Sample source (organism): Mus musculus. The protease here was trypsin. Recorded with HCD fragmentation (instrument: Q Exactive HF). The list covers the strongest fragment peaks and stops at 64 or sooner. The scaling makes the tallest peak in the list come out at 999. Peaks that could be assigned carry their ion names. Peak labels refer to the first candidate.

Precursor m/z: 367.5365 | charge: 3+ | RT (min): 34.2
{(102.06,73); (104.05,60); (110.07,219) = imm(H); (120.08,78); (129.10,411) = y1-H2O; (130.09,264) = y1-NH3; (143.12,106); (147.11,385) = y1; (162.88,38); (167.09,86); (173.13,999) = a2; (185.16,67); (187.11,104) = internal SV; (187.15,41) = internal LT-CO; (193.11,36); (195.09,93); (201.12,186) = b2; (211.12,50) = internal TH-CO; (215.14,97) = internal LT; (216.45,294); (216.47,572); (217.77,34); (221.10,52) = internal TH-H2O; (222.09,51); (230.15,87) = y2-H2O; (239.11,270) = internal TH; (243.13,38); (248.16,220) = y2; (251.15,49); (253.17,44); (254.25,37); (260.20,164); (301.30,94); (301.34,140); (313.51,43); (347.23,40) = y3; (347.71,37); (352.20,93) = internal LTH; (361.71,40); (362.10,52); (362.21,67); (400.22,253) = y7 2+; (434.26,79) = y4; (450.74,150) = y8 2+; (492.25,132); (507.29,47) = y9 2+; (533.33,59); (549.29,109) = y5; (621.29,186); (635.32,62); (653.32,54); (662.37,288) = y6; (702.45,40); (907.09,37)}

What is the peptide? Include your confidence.
SLTHLDSVTK [99%]

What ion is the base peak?
m/z 173.13 represents a2, namely the first 2 residues (SL), charge 1+, minus CO.

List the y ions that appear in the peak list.
y1, y2, y3, y4, y5, y6, y7, y8 and y9.